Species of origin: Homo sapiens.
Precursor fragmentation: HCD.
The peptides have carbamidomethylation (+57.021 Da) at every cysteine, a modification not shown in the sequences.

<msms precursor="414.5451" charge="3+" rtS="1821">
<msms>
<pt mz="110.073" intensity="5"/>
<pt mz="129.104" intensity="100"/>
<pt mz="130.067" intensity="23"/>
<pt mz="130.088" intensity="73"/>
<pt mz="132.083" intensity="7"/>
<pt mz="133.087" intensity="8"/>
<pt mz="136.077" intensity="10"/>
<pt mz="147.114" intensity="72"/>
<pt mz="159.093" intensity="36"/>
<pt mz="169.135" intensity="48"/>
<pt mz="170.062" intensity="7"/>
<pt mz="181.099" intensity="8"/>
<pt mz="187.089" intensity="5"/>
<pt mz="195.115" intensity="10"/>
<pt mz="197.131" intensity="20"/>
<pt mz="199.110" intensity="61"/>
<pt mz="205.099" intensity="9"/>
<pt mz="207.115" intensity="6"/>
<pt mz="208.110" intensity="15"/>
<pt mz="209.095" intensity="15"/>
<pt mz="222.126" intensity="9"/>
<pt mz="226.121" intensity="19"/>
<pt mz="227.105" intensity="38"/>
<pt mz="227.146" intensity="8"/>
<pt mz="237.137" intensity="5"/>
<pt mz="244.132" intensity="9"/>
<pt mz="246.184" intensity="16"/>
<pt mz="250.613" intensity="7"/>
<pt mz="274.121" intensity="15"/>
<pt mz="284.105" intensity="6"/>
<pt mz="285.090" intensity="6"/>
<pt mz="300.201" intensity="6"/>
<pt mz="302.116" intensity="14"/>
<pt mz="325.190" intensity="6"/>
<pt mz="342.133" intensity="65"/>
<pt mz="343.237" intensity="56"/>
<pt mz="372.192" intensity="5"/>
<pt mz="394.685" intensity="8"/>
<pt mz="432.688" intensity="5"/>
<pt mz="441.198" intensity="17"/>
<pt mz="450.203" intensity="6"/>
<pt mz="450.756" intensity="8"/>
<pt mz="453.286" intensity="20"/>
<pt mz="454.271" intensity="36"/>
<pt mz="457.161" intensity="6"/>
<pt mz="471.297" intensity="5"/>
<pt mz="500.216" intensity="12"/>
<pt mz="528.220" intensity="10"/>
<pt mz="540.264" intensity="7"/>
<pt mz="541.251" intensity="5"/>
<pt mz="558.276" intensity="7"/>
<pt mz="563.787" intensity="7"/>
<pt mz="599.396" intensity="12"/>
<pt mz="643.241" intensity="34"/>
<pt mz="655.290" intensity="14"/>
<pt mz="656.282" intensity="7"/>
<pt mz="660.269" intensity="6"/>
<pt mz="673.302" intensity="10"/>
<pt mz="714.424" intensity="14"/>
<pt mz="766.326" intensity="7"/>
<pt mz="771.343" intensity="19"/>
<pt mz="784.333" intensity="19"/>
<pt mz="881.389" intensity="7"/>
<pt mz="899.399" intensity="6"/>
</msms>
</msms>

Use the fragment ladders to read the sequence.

The 3+ precursor ion, m/z 414.5451, has neutral mass 1240.613 Da.

Start at 19.018 (water plus a proton) and follow the y series from the C-terminus:
y1 147.114: +128.096 = K
y2 246.184: +99.070 = V
y3 343.237: +97.053 = P
y4 471.297: +128.060 = Q
y5 599.396: +128.099 = K
y6 714.424: +115.028 = D
From the last y ion to the intact peptide (MH+): 527.20 = an unassigned stretch

b ions read from the N-terminal end; the starting point is a proton (1.007):
b2 227.105: +226.098 = perhaps E + P (order unknown)
b3 342.133: +115.028 = D
b5 643.241: +301.108 = perhaps D + W (order unknown)
b6 771.343: +128.102 = K
b7 899.399: +128.056 = Q
Difference between MH+ less water and the last b ion: 324.21 = an unassigned stretch

The complement of y 714.424 lies 186.07 from b 342.133: W

Reading, N- to C-terminus: (226.098 Da)DWDKQPVK (unresolved stretches are given as masses).

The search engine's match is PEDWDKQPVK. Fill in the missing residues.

The gap of 226.098 is PE, calculated 226.095.
Whole peptide: calculated 1240.609 Da, measured 1240.613.

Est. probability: 0.90
Fragment ions:
mz,ion
129.10,y1-H2O
130.09,y1-NH3
147.11,y1
159.09,imm. W
169.14,int(PV-CO)
197.13,int(PV)
199.11,a2
209.10,b2-H2O
226.12,int(QP)
227.11,b2
244.13,int(DK)
246.18,y2
274.12,int(DW-CO)
300.20,y5(2+)
302.12,int(DW)
325.19,int(QPV)
342.13,b3
343.24,y3
372.19,int(DKQ)
441.20,b7-H2O(2+)
450.20,b7(2+)
450.76,y7(2+)
453.29,y4-H2O
454.27,y4-NH3
471.30,y4
558.28,int(WDKQ)
563.79,y9-H2O(2+)
599.40,y5
643.24,b5
714.42,y6
771.34,b6
881.39,b7-H2O
899.40,b7